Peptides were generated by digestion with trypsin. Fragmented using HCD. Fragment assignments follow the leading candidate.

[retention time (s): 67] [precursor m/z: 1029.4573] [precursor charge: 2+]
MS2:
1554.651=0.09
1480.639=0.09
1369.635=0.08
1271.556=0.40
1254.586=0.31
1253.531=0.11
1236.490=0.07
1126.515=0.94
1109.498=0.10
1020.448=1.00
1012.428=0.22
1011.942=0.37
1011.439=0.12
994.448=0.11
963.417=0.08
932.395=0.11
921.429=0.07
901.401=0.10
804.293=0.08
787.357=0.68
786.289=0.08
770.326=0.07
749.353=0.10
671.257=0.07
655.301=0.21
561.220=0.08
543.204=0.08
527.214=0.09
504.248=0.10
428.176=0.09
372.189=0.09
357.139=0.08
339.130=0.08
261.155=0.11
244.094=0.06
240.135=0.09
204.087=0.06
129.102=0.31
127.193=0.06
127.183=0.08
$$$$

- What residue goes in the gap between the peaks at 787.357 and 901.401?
  Difference 114.044, in line with asparagine (N) (residue mass 114.043).

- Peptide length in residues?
  Number of residues: 20.

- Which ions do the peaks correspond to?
  y2 +KN (261.155) | y4 +NE (504.248) | y7 +PGE (787.357) | y8 +N (901.401) | y11 +PGA (1126.515) | y12 +K (1254.586) | y13 +D (1369.635) | y14^2 +Q (749.353) | y18^2 (921.429) | b6 (561.220) | b8 +QD (804.293) | b9 +K (932.395) | b13 (1271.556) | b16 +PGE (1554.651) | b19^2 +NEK (963.417) | y3-H2O (372.189) | y7-NH3 (770.326) | y11-NH3 (1109.498) | y14-NH3 (1480.639) | b4-H2O (357.139) | b5-H2O (428.176) | b6-H2O (543.204) | b7-H2O (671.257) | b8-H2O (786.289) | b10-H2O (1011.439) | b10-NH3 (1012.428) | b13-H2O (1253.531) | precursor-H2O^2 (1020.448) | internal-DQ (244.094) | internal-PGENE (527.214) | internal-PGENEK (655.301)

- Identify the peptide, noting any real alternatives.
  ESGTADQDKPGANPGENEKN (99%)

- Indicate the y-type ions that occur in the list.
  y2, y4, y7, y8, y11, y12, y13, y14 and y18.

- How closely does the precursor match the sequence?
  The mass error is +3.2 ppm, as the calculated m/z is 1029.4540.

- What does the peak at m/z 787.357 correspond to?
  m/z: 787.357 | Ion: y7 | Description: the last 7 residues (PGENEKN), charge 1+